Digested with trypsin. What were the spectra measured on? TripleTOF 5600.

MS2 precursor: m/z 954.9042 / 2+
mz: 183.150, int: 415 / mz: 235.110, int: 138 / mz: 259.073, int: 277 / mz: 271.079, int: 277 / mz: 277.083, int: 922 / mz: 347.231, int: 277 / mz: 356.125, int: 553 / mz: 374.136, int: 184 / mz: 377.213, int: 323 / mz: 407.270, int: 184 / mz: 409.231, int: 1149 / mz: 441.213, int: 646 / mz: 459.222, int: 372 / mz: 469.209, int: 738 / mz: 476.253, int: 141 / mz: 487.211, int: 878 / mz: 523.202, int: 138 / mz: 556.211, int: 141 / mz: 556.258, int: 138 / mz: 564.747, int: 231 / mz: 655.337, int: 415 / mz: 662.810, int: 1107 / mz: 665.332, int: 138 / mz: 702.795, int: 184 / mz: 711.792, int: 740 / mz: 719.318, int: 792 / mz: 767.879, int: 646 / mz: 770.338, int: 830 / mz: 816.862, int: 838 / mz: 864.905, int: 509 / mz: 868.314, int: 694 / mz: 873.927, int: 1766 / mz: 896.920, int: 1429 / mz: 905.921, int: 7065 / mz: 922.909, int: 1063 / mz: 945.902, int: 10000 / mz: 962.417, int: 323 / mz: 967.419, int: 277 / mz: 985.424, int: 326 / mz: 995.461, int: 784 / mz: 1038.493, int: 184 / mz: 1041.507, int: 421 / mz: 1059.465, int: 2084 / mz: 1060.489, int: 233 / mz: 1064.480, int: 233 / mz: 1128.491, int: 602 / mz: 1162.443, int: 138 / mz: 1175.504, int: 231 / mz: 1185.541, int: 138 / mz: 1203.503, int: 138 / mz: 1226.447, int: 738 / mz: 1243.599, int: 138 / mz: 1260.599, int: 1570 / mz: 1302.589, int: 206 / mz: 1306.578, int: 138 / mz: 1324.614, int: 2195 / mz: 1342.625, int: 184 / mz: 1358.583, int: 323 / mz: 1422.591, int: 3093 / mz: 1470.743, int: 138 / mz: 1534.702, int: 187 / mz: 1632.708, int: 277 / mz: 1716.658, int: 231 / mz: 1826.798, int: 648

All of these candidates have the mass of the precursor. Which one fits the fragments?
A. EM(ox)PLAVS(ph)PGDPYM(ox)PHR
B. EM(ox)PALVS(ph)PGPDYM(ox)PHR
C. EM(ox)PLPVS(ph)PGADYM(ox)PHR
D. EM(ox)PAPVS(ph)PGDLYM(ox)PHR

Choice C, EM(ox)PLPVS(ph)PGADYM(ox)PHR. Match counts for b and y ions: 9 for A, 7 for B, 12 for C and 7 for D.

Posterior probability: 0.99
Marked peaks: y3 (409.231) | y4 (556.258) | y5 (719.318) | y8 (962.417) | y9 (1059.465) | y10 (1226.447) | y12 (1422.591) | y12++ (711.792) | y14 (1632.708) | y14++ (816.862) | b2 (277.083) | b3 (374.136) | b4 (487.211) | y9-CH4SO (995.461) | y10-H3PO4 (1128.491) | y10-H3PO4++ (564.747) | y12-H3PO4 (1324.614) | y12-CH4SO (1358.583) | y12-H3PO4++ (662.810) | y12-H2O++ (702.795) | y14-H3PO4++ (767.879) | b2-H2O (259.073) | b3-H2O (356.125) | b4-H2O (469.209) | b6-H2O (665.332) | b15-H2O (1716.658) | a4 (459.222) | prec-H3PO4++ (905.921) | prec-H2O++ (945.902)